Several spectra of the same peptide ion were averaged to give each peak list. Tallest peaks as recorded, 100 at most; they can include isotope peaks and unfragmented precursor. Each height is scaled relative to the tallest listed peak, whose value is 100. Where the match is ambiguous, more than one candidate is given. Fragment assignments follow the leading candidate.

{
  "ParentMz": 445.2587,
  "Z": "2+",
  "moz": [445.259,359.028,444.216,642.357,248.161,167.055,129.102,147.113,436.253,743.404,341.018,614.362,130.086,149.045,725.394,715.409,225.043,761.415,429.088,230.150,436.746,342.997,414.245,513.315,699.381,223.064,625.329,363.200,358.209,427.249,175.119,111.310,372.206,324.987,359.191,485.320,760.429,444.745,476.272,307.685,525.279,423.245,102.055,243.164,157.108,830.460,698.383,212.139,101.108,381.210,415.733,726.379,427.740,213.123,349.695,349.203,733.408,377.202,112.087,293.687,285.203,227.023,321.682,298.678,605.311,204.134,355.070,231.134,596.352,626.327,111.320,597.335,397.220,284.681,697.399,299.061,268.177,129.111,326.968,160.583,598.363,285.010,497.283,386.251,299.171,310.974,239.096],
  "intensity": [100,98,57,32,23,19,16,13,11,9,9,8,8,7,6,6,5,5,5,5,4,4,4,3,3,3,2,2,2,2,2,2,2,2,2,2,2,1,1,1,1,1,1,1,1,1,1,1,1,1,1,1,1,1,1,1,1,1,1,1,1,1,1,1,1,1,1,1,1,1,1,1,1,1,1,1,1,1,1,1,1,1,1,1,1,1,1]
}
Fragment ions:
147.113 y1 +K
248.161 y2 +T
377.202 y3 +E
476.272 y4 +V
605.311 y5 +E
733.408 y6 +K
285.203 b2 +RK
414.245 b3 +E
513.315 b4 +V
642.357 b5 +E
321.682 b5++
743.404 b6 +T
372.206 b6++
129.102 y1-H2O
130.086 y1-NH3
230.150 y2-H2O
231.134 y2-NH3
359.191 y3-H2O
268.177 b2-NH3
397.220 b3-NH3
625.329 b5-NH3
725.394 b6-H2O
726.379 b6-NH3
363.200 b6-H2O++
129.111 a1
386.251 a3
485.320 a4
614.362 a5
715.409 a6
436.253 prec-H2O++
436.746 prec-NH3++
445.259 prec++
101.108 imm. K
102.055 imm. E
112.087 imm. R-NH3
626.327 b5-NH3 13C
Sequences that fit:
- RKEVETK, 98%
Mods: none | Protein: Co-chaperonin GroES (groES, P0A6F9) | Location: 14-20 | Species: Escherichia coli | Residues the ladder does not order: none

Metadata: Derived from Escherichia coli. The fragments were produced by HCD.